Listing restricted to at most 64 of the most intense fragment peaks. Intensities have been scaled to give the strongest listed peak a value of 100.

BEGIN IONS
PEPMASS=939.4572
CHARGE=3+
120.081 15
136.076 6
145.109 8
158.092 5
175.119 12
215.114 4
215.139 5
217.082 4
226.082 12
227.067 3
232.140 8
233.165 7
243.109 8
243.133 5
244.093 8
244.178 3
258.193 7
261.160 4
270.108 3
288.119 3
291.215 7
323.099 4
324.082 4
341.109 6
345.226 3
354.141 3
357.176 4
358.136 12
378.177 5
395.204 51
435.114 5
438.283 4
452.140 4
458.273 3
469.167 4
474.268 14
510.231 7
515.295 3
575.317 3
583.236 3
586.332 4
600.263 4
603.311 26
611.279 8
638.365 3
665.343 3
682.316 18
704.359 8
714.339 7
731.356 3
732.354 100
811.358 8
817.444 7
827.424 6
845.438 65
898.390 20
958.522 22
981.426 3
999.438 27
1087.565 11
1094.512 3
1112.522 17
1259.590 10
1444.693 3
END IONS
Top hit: (+144.10)-LSEEEILENQDLFLTSEATDYGR (0.99)
Elemental formula: C119[13C]3H190N29[15N]O46 | Error: -0.8 ppm | Share of listed intensity explained: 89% | Cleavages seen: 20 of 22 | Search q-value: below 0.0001 | From protein: Reticulocalbin-2 (Rcn2, Q8BP92) | Protein positions: 286-308 | Precursor neutral mass: 2815.350 Da | Order taken from the database: N9-D11
Peak assignments: 732.354 (b5), 845.438 (b6), 395.204 (y3), 999.438 (y9), 603.311 (b4), 958.522 (b7), 898.390 (y8), 682.316 (y6), 1112.522 (y10), 120.081 (F immonium), 474.268 (b3), 358.136 (internal-NQD), 226.082 (internal-EN-H2O), 175.119 (y1), 1087.565 (b8), 1259.590 (y11), 244.093 (internal-EN), 243.109 (internal-NQ), 145.109 (tag ion), 611.279 (y5), 704.359 (a5), 811.358 (y7), 232.140 (y2), 258.193 (b1), 714.339 (b5-H2O), 233.165 (internal-LF-CO), 510.231 (y4), 817.444 (a6), 136.076 (Y immonium), 827.424 (b6-H2O), 378.177 (y3-NH3), 243.133 (internal-EI), 215.139 (internal-LT), 158.092 (y1-NH3), 217.082 (internal-SE), 215.114 (y2-NH3), 261.160 (internal-LF), 357.176 (internal-LEN), 575.317 (a4), 288.119 (internal-SEA), 1094.512 (y10-H2O), 345.226 (b2), 1444.693 (b11), 981.426 (y9-H2O), 270.108 (internal-SEA-H2O)

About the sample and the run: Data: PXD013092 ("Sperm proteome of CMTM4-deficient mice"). Material from Mus musculus was analysed. Proteins were cut into peptides with trypsin. Spectra were acquired on Q Exactive.